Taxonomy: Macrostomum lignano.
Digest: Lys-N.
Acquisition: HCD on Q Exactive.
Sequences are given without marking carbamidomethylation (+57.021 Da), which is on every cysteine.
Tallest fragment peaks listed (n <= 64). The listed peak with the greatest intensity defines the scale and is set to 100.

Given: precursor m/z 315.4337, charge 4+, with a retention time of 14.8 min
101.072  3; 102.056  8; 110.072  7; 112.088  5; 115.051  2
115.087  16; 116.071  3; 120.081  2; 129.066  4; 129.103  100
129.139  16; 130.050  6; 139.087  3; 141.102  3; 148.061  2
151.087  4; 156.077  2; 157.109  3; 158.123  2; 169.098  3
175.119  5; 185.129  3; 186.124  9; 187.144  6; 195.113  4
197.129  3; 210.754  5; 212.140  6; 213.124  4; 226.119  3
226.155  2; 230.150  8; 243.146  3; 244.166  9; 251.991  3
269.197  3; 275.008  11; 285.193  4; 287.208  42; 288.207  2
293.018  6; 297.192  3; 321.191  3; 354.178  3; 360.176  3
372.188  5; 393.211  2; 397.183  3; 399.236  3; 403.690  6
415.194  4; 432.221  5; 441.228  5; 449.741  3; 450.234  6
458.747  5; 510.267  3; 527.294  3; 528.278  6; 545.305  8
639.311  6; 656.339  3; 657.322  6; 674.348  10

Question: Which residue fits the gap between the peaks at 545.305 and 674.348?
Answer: Spacing 129.043 -> glutamate (E), residue mass 129.043.

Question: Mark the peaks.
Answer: [(148.061, "y1"), (432.221, "y3"), (545.305, "y4"), (674.348, "y5"), (458.747, "y8^2+"), (230.150, "b2"), (130.050, "y1-H2O"), (415.194, "y3-NH3"), (527.294, "y4-H2O"), (528.278, "y4-NH3"), (656.339, "y5-H2O"), (657.322, "y5-NH3"), (393.211, "y6-NH3^2+"), (449.741, "y8-H2O^2+"), (450.234, "y8-NH3^2+"), (212.140, "b2-H2O"), (213.124, "b2-NH3"), (101.072, "Imm-Q"), (102.056, "Imm-E"), (112.088, "Imm-R-NH3")]

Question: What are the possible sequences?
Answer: KTLGGKEIRQE, near certain, 99%

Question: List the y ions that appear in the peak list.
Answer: y1, y3, y4, y5 and y8.